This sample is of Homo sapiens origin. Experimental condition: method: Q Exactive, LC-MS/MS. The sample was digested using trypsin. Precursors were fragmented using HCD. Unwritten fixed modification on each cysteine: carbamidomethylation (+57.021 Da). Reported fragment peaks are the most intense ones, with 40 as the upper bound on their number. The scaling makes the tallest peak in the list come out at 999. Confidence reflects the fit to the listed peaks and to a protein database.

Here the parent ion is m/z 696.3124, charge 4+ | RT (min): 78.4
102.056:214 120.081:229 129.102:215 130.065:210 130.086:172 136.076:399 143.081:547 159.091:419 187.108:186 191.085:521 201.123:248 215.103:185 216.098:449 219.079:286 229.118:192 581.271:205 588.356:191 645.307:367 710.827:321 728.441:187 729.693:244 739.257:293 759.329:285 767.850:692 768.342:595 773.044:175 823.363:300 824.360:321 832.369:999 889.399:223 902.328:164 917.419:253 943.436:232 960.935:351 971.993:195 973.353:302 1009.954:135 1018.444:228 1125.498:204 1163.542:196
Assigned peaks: y4 (588.356); y10^2+ (645.307); y11^2+ +M (710.827); y12^2+ +N (767.850); y13^2+ +E (832.369); y15^2+ +GI (917.419); y16^2+ +S (960.935); y17^2+ +D (1018.444); y19^2+ +DV (1125.498); b2 +SM (219.079); y1-H2O (129.102); y1-NH3 (130.086); y12-NH3^2+ (759.329); y13-H2O^2+ (823.363); a2 (191.085); int(VD-CO) (187.108); int(EV-CO) (201.123); int(VD) (215.103); int(SQ) (216.098); int(EV) (229.118); imm. E (102.056)
Best candidate: SMSQVDVDSGIENMEVDENDRREK
Probability: 90%
Mods: none; Molecular formula: C109H180N34O47S2; Precursor mass error: +0.8 ppm; Explained intensity: 57%; Species: Homo sapiens; Precursor neutral mass: 2781.220 Da; Order taken from the database: S1-M2, S3-V5, D6-V7, G10-I11, E15-D20, R21-K24